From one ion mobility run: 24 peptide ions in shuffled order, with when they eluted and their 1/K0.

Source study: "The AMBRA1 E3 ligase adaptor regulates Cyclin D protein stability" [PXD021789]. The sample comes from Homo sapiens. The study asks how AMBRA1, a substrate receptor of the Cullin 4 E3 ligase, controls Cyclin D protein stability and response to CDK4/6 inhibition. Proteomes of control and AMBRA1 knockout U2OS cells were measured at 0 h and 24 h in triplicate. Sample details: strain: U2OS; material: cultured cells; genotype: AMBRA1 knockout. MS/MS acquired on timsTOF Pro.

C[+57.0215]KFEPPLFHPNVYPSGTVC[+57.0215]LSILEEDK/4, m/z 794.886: 29.1 min, 1/K0 1.082
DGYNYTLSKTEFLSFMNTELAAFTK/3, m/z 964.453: 39.3 min, 1/K0 1.029
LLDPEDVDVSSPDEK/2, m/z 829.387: 18.0 min, 1/K0 1.069
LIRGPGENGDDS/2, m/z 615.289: 5.7 min, 1/K0 0.903
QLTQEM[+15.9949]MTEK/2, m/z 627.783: 6.3 min, 1/K0 0.934
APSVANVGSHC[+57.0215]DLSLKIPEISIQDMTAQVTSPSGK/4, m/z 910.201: 29.5 min, 1/K0 1.104
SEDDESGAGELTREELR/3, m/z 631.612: 13.0 min, 1/K0 0.871
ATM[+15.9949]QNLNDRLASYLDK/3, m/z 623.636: 19.5 min, 1/K0 0.869
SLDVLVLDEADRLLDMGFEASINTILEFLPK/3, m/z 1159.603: 47.2 min, 1/K0 1.175
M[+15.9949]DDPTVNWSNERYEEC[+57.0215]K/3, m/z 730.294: 14.3 min, 1/K0 0.880
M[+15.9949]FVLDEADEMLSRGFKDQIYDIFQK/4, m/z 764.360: 35.9 min, 1/K0 0.941
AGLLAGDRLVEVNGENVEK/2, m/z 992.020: 19.5 min, 1/K0 1.204
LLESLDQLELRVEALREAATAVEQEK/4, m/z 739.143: 35.7 min, 1/K0 0.972
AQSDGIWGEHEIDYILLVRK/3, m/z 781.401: 28.0 min, 1/K0 1.024
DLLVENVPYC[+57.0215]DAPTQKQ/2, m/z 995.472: 20.9 min, 1/K0 1.167
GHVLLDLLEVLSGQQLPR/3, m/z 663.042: 39.2 min, 1/K0 0.936
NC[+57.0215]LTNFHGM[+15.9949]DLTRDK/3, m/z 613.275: 12.6 min, 1/K0 0.856
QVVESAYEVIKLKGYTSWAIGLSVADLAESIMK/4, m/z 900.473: 42.3 min, 1/K0 0.960
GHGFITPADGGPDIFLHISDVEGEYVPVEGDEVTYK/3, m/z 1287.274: 31.7 min, 1/K0 1.150
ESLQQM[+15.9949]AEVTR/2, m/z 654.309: 9.4 min, 1/K0 0.951
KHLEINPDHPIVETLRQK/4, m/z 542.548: 14.2 min, 1/K0 0.855
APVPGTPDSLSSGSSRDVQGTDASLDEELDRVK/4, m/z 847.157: 20.9 min, 1/K0 1.078
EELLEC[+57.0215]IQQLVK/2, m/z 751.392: 31.3 min, 1/K0 1.036
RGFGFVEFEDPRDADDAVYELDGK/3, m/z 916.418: 26.5 min, 1/K0 1.014